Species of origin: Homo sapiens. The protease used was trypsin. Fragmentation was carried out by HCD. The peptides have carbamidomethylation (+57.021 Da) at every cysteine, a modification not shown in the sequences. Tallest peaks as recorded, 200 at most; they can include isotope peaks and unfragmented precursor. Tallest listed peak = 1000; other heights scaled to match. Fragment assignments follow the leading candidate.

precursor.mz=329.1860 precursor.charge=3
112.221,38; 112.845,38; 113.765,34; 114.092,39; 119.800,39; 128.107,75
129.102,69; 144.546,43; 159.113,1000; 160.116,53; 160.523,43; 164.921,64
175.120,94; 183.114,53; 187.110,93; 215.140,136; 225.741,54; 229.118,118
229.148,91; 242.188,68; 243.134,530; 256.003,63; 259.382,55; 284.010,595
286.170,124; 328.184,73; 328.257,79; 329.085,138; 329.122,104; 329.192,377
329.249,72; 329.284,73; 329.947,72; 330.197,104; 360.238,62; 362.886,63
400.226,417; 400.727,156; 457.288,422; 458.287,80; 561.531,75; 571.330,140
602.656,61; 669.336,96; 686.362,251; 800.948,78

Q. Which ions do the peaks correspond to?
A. 159.113 -> a2 | 160.116 -> a2 isotope | 175.120 -> y1 | 187.110 -> b2 | 229.118 -> LN[+0.9840] internal | 229.148 -> y4^2+ | 286.170 -> y5^2+ | 360.238 -> y3 | 400.226 -> y7^2+ | 400.727 -> y7^2+ isotope | 457.288 -> y4 | 458.287 -> y4 isotope | 571.330 -> y5 | 669.336 -> y6-NH3 | 686.362 -> y6

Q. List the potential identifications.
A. SVLN[+0.9840]NPGKR
Confidence: 0.99

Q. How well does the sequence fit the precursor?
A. The deviation from the calculated m/z of 329.1857 is +0.9 ppm.

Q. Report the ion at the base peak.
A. The ion observed at m/z 159.113 is a2. It represents the first 2 residues (SV), charge 1+, minus CO.

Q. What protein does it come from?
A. Voltage-dependent L-type calcium channel subunit beta-3 (CACNB3, P54284), residues 227 to 235.